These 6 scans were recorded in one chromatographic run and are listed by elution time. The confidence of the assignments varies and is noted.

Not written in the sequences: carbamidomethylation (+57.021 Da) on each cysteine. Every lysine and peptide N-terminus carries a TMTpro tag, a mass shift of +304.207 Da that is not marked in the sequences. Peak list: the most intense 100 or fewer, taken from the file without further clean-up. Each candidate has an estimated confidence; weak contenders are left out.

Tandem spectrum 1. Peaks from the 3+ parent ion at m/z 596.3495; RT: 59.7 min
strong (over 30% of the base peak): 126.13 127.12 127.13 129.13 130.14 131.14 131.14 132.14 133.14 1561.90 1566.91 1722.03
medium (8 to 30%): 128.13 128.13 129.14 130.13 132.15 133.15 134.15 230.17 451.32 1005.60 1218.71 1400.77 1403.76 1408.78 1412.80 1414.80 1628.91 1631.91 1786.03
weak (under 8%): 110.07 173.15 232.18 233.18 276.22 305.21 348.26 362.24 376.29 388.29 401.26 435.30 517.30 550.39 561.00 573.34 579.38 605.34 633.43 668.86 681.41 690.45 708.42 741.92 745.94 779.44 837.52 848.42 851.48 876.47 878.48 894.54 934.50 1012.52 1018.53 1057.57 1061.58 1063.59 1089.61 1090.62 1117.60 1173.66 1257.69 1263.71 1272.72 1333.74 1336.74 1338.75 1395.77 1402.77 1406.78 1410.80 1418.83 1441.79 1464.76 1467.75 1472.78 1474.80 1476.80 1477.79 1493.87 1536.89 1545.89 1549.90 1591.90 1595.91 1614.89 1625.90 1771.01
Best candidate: no reliable match

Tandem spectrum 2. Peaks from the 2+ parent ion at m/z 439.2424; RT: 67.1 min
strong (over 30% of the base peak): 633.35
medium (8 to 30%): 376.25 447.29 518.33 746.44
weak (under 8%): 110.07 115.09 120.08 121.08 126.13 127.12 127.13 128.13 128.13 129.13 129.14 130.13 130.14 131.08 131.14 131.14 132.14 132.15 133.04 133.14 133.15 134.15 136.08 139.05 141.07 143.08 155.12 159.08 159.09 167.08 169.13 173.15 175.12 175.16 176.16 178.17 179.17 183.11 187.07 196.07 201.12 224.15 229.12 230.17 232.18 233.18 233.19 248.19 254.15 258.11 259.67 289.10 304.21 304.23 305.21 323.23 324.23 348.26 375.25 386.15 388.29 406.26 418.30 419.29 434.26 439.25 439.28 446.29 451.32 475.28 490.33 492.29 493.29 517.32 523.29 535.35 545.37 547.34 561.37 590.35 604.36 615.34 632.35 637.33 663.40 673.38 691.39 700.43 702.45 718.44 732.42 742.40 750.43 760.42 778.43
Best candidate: no confident match

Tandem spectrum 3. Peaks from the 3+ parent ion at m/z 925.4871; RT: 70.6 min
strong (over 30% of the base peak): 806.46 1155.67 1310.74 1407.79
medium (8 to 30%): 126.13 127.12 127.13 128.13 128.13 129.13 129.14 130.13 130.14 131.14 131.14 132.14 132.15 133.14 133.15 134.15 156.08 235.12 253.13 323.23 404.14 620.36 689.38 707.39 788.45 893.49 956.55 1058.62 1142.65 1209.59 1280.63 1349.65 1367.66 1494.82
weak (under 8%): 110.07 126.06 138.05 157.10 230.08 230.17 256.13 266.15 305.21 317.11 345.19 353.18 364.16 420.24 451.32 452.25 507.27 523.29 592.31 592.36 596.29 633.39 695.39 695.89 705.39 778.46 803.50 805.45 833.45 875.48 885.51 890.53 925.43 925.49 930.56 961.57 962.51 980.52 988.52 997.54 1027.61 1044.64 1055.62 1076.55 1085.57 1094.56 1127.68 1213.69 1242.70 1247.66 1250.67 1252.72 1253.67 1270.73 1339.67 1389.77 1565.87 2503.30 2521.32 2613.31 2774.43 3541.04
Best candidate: none found

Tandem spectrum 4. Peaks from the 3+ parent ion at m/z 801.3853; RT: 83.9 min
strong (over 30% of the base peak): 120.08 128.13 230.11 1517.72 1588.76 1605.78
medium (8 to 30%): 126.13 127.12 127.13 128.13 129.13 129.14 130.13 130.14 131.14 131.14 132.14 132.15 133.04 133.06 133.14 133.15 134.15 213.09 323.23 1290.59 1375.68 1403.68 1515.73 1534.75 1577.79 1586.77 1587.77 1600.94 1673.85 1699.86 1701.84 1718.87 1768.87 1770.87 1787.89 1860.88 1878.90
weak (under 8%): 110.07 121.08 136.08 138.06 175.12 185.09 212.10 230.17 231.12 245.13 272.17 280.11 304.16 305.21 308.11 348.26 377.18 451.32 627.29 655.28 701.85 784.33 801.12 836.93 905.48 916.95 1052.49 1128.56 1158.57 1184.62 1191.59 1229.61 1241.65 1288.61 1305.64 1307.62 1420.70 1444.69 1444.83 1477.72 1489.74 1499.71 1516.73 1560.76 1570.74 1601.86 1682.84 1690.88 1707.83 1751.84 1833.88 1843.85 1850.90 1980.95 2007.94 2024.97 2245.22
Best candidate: no peptide assigned

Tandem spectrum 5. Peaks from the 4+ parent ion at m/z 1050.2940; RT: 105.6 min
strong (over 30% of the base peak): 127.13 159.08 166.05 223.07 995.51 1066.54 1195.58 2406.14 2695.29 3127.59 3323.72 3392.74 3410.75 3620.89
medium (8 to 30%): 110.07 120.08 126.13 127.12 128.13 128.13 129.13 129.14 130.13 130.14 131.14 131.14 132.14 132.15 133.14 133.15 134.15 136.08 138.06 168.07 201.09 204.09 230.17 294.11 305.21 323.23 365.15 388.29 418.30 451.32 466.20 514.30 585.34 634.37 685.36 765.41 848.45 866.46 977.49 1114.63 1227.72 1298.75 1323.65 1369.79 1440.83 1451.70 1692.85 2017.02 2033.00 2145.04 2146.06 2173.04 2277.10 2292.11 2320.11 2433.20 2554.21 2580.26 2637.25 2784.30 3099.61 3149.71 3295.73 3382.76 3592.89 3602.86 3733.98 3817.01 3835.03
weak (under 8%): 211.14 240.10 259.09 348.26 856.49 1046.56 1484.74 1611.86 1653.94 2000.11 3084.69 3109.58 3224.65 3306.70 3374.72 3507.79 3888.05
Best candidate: no confident match

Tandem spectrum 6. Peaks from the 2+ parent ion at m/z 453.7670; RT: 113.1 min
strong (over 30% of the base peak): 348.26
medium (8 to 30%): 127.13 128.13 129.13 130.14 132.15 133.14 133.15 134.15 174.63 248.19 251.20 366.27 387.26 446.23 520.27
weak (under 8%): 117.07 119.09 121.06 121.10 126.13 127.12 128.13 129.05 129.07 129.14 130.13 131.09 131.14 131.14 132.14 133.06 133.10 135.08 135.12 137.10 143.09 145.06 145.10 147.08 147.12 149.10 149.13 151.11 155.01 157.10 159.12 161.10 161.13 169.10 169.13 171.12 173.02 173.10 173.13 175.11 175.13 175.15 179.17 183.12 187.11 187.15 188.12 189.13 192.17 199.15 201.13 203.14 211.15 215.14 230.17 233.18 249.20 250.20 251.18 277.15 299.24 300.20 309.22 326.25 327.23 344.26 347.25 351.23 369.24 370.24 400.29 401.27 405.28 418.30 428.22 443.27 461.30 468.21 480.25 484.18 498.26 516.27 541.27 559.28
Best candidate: none found

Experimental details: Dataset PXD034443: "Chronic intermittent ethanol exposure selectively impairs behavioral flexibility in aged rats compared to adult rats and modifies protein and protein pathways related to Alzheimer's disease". Sampled organism(s): Rattus norvegicus. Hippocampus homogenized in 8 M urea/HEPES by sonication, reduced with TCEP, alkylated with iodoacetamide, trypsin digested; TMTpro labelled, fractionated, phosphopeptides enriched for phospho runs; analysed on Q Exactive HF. Recorded for this sample: material: hippocampus; time: young adult (8 weeks old at start); tmt mix: ethanol gavage and water gavage rats; fraction: 1. Enzymatic digestion was performed using trypsin. Measured on Q Exactive HF.